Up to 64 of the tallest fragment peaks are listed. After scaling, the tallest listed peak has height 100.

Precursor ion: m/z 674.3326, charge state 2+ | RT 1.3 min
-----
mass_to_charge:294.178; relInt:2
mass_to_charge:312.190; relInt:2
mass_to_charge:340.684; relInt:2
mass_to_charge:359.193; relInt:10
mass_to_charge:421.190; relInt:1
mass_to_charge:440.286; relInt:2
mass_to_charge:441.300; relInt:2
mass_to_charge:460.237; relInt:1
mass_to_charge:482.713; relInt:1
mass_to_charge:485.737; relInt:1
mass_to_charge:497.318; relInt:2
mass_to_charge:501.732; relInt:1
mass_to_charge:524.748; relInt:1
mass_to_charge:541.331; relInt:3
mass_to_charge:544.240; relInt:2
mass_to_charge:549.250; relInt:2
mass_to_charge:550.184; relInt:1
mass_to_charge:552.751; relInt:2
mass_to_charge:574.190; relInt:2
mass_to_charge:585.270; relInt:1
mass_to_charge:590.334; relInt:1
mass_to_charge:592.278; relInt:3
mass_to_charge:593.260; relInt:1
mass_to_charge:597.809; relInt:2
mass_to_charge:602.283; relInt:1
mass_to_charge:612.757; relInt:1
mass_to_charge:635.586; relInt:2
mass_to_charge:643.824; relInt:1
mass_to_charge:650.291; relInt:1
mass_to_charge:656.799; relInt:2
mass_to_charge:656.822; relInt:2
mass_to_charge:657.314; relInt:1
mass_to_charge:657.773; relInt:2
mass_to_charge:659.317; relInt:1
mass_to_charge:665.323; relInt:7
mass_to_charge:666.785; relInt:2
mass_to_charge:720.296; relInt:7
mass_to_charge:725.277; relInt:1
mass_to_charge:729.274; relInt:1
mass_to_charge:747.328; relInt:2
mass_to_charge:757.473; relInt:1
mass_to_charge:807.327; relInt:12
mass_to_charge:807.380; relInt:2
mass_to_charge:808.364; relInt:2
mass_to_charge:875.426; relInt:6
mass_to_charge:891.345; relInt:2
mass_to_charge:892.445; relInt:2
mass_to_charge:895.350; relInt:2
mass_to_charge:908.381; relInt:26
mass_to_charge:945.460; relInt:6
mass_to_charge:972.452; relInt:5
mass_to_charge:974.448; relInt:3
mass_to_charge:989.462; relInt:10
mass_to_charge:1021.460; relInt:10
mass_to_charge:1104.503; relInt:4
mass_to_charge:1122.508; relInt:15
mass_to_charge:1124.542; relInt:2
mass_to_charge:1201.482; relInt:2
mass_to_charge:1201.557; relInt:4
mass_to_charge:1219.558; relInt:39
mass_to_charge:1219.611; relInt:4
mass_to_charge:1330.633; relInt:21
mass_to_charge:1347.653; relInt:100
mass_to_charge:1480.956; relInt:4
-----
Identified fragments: y3 at 359.193 | y6 at 720.296 | y7 at 807.327 | y8 at 908.381 | y9 at 1021.460 | y10 at 1122.508 | y11 at 1219.558 | b4 at 440.286 | b5 at 541.331 | b8 at 875.426 | b9 at 989.462 | b11 at 1201.557 | y8-NH3 at 891.345 | y10-H2O at 1104.503 | y10-H2O++ at 552.751 | b9-NH3 at 972.452 | b11-H2O++ at 592.278 | precursor-H2O++ at 665.323 | precursor at 1347.653 | PTI-H2O internal at 294.178 | PTI internal at 312.190
Top candidate: KPTITSSC[+57.0215]NPDK
Assignment confidence: confident
Next best: nothing close
Modifications: carbamidomethylation on C8
Chemical formula: C55H94N16O21S
Monoisotopic mass: 1346.6500 Da
Intensity explained: 73%
Bond coverage: 9 of 11
Observed mass: 1346.651 Da

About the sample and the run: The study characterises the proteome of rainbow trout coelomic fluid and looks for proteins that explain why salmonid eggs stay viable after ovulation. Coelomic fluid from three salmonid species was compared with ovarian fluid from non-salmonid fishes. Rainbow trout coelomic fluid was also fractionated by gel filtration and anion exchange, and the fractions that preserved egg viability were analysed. Enzyme used for proteolysis: trypsin. The instrument used was timsTOF Pro.